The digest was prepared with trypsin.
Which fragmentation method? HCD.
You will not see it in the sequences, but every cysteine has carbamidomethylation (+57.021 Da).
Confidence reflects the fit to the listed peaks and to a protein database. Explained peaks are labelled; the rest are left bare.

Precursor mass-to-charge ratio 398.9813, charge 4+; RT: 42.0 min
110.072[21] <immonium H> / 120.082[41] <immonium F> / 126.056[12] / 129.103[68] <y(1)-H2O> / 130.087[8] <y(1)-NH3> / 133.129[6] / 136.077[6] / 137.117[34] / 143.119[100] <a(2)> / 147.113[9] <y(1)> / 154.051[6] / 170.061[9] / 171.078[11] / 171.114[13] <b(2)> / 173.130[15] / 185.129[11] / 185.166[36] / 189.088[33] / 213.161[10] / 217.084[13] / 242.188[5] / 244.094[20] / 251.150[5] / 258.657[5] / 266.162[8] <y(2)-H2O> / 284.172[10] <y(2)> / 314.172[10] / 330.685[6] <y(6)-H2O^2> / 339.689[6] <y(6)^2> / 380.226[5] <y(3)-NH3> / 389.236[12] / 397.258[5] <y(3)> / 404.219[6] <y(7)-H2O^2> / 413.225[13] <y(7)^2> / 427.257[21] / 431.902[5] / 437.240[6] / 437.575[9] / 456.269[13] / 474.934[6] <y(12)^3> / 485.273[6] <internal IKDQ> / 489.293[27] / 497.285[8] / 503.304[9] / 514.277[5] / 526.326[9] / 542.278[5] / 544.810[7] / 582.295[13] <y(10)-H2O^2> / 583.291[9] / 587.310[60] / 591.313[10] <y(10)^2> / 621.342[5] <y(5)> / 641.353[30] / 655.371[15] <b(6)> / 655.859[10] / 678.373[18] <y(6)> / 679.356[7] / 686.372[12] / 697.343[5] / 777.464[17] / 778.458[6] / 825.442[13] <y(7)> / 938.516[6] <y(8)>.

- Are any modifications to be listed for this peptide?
  Modifications to report: none.

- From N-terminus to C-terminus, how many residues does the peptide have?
  It has 14 residues.

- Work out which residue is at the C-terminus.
  Residue: lysine (K).

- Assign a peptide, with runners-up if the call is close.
  GLIKDQIFGSHLHK (prob. 99%)

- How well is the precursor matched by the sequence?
  The expected m/z is 398.9781, making the error +7.9 ppm.

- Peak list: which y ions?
  y1, y2, y3, y5, y6, y7, y8, y10 and y12.

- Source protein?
  Rho GTPase-activating protein 15 (ARHGAP15, Q53QZ3), residues 272 to 285.

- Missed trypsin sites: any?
  Yes, 1: after K4.